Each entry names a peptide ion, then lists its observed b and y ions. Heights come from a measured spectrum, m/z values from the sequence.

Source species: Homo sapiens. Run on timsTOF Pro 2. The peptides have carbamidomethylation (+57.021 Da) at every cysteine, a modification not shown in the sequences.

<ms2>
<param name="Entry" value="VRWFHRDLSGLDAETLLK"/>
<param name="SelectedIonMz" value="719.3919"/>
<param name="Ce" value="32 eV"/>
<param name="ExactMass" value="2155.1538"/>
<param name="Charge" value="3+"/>
<mzs>474.329 499.259 589.325 674.408 684.370 741.884 789.435 841.924 892.447 948.989 959.541 1005.531 1159.657</mzs>
<intensities>56 72 14 66 58 100 6 85 70 82 40 72 42</intensities>
<label>"y4" "b7++" "b4" "y6" "b11++" "b12++" "y7" "b14++" "b15++" "b16++" "y9" "b17++" "y11"</label>
</ms2>

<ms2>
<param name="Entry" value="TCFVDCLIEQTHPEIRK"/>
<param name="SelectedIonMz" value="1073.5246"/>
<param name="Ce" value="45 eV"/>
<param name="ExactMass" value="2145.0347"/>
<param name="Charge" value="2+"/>
<mzs>409.154 623.249 642.393 1008.559 1009.448 1137.601 1363.769 1367.597 1504.656</mzs>
<intensities>43 86 76 47 100 89 43 45 88</intensities>
<label>"b3" "b5" "y5" "y8" "b8" "y9" "y11" "b11" "b12"</label>
</ms2>

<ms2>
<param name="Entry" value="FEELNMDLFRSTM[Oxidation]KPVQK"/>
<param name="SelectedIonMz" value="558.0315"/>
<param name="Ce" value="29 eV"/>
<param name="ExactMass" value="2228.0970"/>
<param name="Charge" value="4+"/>
<mzs>277.118 406.161 471.293 519.245 599.388 619.340 633.288 675.882 733.395 764.328 798.915 847.471 855.937 879.355 912.479 977.000 977.974</mzs>
<intensities>73 56 71 43 81 92 31 100 84 21 67 44 86 30 61 56 92</intensities>
<label>"b2" "b3" "y4" "b4" "y5" "y10++" "b5" "y11++" "y12++" "b6" "y13++" "y7" "y14++" "b7" "y15++" "y16++" "b16++"</label>
</ms2>

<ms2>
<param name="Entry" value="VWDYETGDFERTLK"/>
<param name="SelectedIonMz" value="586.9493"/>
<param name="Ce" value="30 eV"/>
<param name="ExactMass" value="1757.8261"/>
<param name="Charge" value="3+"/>
<mzs>260.197 286.155 397.232 401.182 517.346 533.780 598.301 679.833 737.346 793.457 830.386 908.484 965.505 1066.553 1195.595 1358.659</mzs>
<intensities>21 32 23 25 25 39 14 53 100 20 68 18 32 23 11 14</intensities>
<label>"y2" "b2" "y6++" "b3" "y4" "y9++" "y10++" "y11++" "y12++" "y6" "y13++" "y7" "y8" "y9" "y10" "y11"</label>
</ms2>